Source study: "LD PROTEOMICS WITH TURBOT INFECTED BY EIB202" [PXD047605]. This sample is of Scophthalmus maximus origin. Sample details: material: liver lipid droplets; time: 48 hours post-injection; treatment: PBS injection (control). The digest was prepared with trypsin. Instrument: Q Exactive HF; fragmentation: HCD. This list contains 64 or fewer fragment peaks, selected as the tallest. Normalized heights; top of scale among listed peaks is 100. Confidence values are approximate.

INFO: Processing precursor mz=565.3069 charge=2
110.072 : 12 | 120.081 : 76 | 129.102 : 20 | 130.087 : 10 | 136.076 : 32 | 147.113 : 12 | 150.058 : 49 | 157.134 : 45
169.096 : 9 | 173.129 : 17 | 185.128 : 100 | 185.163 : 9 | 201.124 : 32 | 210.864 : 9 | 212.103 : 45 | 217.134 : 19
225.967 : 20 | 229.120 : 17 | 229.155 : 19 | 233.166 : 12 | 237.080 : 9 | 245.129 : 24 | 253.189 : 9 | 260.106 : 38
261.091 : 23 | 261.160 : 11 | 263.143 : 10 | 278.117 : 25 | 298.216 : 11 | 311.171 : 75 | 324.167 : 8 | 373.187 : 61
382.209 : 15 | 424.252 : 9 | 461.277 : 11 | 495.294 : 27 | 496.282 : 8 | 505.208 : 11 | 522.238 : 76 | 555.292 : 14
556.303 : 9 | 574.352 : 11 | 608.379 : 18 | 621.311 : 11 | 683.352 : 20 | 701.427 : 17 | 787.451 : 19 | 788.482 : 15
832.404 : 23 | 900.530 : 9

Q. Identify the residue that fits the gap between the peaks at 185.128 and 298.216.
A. Observed difference: 113.088. Matching residue: leucine or isoleucine (L/I). Residue mass: 113.084.

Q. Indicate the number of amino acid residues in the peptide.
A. Length: 10 residues.

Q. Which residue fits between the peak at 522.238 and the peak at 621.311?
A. A difference of 99.073 is observed; it matches valine (V), residue mass 99.068.

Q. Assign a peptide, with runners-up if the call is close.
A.
#1 ALIPNVPFQM | near certain

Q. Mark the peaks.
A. y1 150.058, y2 278.117, y4 522.238, y5 621.311, y7 832.404, b2 185.128, b3 298.216, b6 608.379, y2-H2O 260.106, y2-NH3 261.091, y4-NH3 505.208, a2 157.134, precursor-H2O++ 556.303, internal-PN 212.103, internal-PF-CO 217.134, internal-PF 245.129, internal-PNV 311.171, internal-PFQ 373.187, internal-PNVPF 555.292, internal-PNVPFQ 683.352, F immonium 120.081

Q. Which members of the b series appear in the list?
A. b2, b3 and b6.

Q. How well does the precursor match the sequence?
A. The theoretical m/z is 565.3074, which gives an error of -0.8 ppm.